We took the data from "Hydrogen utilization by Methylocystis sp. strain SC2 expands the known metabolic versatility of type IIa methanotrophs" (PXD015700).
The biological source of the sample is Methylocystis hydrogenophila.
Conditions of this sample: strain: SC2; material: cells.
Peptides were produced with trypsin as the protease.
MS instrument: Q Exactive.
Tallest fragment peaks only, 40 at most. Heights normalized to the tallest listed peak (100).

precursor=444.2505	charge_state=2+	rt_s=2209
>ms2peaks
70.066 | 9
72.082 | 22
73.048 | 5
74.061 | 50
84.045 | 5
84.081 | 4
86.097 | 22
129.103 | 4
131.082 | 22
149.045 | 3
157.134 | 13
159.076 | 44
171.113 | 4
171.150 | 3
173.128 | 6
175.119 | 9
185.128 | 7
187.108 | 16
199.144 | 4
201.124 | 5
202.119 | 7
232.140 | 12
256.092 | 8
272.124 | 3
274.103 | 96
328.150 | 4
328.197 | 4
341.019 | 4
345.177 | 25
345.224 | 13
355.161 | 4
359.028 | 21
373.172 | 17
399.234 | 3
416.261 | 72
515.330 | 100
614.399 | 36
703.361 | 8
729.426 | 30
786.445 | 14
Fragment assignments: {"y1": 175.119, "y2": 232.140, "y3": 345.224, "y4": 416.261, "y5": 515.330, "y6": 614.399, "y7": 729.426, "y8": 786.445, "b2": 159.076, "b3": 274.103, "b4": 373.172, "y3-NH3": 328.197, "y4-NH3": 399.234, "b3-H2O": 256.092, "b4-H2O": 355.161, "a1": 74.061, "a2": 131.082, "a4": 345.177, "int. AL-CO": 157.134, "int. VA": 171.113, "int. VV-CO": 171.150, "int. AL": 185.128, "int. VV": 199.144, "int. GDV": 272.124, "imm. V": 72.082, "imm. L/I": 86.097}
Top candidate: TGDVVALGR
Confidence: 99%
Modifications: none; Formula: C37H66N12O13; Calculated mass: 886.4872 Da; Explained intensity: 86%; Backbone bonds with an ion: 8 of 8; Observed mass: 886.486 Da